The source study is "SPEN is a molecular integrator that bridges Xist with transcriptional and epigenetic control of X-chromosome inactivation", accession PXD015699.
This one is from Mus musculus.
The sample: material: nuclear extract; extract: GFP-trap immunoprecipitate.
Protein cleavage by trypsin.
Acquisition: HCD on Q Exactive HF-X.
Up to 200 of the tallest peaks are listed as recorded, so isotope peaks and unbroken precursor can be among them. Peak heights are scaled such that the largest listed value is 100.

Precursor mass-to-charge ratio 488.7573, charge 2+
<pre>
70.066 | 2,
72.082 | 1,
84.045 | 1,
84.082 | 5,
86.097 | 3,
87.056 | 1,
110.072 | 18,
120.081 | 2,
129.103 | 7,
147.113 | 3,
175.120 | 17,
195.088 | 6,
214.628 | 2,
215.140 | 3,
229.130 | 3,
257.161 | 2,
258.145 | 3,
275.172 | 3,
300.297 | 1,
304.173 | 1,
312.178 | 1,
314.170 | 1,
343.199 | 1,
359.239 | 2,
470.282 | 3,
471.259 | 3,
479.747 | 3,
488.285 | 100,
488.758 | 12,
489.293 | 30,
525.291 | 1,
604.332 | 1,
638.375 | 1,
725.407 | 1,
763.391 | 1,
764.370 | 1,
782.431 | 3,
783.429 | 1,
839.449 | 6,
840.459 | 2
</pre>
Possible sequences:
#1 HGGSLVNHR | very strong, 99%
PTMs: none
Chemical formula: C40H65N17O12
Calculated monoisotopic mass: 975.4999 Da
Precursor mass error: +0.2 ppm
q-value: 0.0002
From protein: Zinc finger protein 646 (Zfp646, Q6NV66)
Annotated peaks: 175.120 -> y(1)+ | 312.178 -> y(2)+ | 525.291 -> y(4)+ | 638.375 -> y(5)+ | 725.407 -> y(6)+ | 782.431 -> y(7)+ | 839.449 -> y(8)+ | 195.088 -> b(2)+ | 488.758 -> precursor++ | 258.145 -> int(GSL) | 72.082 -> imm V | 86.097 -> imm L/I | 87.056 -> imm N | 110.072 -> imm H | 783.429 -> y(7)+ isotope | 840.459 -> y(8)+ isotope